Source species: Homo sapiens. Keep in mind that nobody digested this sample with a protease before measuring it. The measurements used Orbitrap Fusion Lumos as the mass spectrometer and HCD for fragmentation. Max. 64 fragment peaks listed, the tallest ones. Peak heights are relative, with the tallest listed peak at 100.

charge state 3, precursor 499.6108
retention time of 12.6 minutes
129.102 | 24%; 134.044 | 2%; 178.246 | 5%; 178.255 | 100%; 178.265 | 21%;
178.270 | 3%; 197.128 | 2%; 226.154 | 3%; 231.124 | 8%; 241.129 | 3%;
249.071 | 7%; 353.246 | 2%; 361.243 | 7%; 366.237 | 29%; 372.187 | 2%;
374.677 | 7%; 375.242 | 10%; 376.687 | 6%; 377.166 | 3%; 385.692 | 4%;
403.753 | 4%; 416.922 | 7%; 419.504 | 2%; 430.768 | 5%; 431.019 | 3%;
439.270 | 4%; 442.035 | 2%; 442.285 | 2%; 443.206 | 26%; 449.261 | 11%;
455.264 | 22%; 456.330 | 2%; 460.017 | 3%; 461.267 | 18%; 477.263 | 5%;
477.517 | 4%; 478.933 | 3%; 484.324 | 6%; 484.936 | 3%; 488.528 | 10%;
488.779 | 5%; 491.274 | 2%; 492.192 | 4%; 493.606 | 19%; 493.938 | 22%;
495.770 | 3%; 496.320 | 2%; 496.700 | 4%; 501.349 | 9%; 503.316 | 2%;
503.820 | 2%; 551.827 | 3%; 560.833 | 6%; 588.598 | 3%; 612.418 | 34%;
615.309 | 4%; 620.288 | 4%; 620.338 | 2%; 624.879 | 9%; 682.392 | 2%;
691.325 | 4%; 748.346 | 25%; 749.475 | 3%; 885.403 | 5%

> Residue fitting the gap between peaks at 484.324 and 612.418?
The spacing of 128.094 matches lysine (K), whose residue mass is 128.095.

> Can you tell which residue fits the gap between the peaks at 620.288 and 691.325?
The peaks are 71.037 apart, matching alanine (A) with residue mass 71.037.

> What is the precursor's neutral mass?
(m/z − 1.00728) × 3 = 1495.811 Da.

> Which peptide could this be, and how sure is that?
  TRILKHGAKDKDD 0.99

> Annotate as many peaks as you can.
m/z 612.42: b5
m/z 366.24: b6-18^2
m/z 443.21: y8^2
m/z 748.35: y7
m/z 493.94: parent-17^3
m/z 493.61: parent-18^3
m/z 375.24: b6^2
m/z 624.88: b11^2
m/z 374.68: y7^2
m/z 249.07: y2
m/z 484.32: b4
m/z 560.83: b10^2
m/z 885.40: y8
m/z 492.19: y4
m/z 403.75: b7^2
m/z 620.29: y5
m/z 439.27: b8^2
m/z 691.33: y6
m/z 377.17: y3
m/z 551.83: b10-18^2
m/z 749.48: b6
m/z 241.13: b2-17
m/z 372.19: internal GAKD
m/z 682.39: b12^2
m/z 503.82: b9^2+i
m/z 134.04: y1
m/z 456.33: a4
m/z 503.32: b9^2
m/z 620.34: y11^2